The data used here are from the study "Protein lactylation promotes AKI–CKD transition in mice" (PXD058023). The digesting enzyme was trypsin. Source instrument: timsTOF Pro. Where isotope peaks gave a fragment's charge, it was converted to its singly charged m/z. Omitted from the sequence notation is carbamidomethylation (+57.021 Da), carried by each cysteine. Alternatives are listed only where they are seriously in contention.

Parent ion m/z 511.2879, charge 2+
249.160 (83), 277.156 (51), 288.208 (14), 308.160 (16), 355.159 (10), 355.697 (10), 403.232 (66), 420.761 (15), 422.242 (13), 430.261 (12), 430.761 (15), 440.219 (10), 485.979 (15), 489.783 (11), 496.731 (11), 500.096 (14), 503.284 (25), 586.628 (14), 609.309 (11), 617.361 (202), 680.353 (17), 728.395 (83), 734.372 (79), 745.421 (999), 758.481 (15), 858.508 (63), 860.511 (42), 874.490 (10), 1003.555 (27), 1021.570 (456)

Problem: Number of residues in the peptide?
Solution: The peptide has 7 residues.

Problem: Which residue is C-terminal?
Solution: Residue: arginine (R).

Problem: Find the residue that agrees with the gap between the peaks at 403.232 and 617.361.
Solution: The interval measures 214.129 and matches lysine (K) with hydroxyisobutyrylation, residue mass 214.132.

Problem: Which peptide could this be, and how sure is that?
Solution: YIQK[+86.0368]DLR
Certainty: 0.90

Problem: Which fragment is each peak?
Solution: y2 at 288.208, y3 at 403.232, y4 at 617.361, y5 at 745.421, y6 at 858.508, b2 at 277.156, b5 at 734.372, y5-NH3 at 728.395, a2 at 249.160, parent at 1021.570

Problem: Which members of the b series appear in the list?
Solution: b2 and b5.

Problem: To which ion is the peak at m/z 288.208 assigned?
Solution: m/z 288.208 = y2; the last 2 residues (LR), charge 1+.

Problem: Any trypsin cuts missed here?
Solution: Zero missed sites.

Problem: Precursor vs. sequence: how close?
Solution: Referenced to the computed m/z of 511.2875, the error is +0.8 ppm.